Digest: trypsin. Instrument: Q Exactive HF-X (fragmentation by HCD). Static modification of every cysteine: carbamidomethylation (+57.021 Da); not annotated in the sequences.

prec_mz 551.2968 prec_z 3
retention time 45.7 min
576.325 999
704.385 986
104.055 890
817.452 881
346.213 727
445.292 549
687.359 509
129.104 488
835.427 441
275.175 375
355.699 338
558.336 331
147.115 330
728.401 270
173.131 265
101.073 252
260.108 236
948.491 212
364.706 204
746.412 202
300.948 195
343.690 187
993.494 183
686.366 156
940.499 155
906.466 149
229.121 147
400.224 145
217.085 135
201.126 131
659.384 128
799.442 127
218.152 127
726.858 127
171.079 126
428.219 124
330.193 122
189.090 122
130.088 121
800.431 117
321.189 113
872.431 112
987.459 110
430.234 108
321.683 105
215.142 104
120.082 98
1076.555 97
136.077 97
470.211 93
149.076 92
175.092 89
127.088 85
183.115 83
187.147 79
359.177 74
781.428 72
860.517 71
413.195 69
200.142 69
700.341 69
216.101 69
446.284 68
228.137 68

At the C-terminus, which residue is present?
Residue: lysine (K).

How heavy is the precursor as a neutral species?
1650.869 Da, the result of (m/z minus 1.00728) times 3.

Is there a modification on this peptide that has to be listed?
The answer is no.

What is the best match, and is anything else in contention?
KTSQITSAMQMVAGAK
Confidence in the match: very strong, 99%

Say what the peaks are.
y6 = 576.325; y7 = 704.385; imm. M = 104.055; b8 = 817.452; y4 = 346.213; y7-NH3 = 687.359; y1-H2O = 129.104; y8 = 835.427; y3 = 275.175; b5 = 558.336; y1 = 147.115; b7-H2O = 728.401; imm. Q = 101.073; int(MQ) = 260.108; b9 = 948.491; b7-H2O^2 = 364.706; b7 = 746.412; y10 = 993.494; y9 = 906.466; b8-H2O^2 = 400.224; y2-NH3 = 201.126; b6 = 659.384; b8-H2O = 799.442; y2 = 218.152; int(TS-H2O) = 171.079; b4-NH3 = 428.219; b6^2 = 330.193; int(TS) = 189.090; y1-NH3 = 130.088; b8-NH3 = 800.431; b6-H2O^2 = 321.189; int(TSQI) = 430.234; b6-NH3^2 = 321.683; int(IT) = 215.142; b10 = 1076.555; int(IT-CO) = 187.147; int(QMV) = 359.177; y2-H2O = 200.142; int(SQ) = 216.101; int(VAG) = 228.137

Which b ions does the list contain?
b5, b6, b7, b8, b9 and b10.

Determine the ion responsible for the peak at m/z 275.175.
The peak at m/z 275.175 is assigned to y3, which represents the last 3 residues (GAK), charge 1+.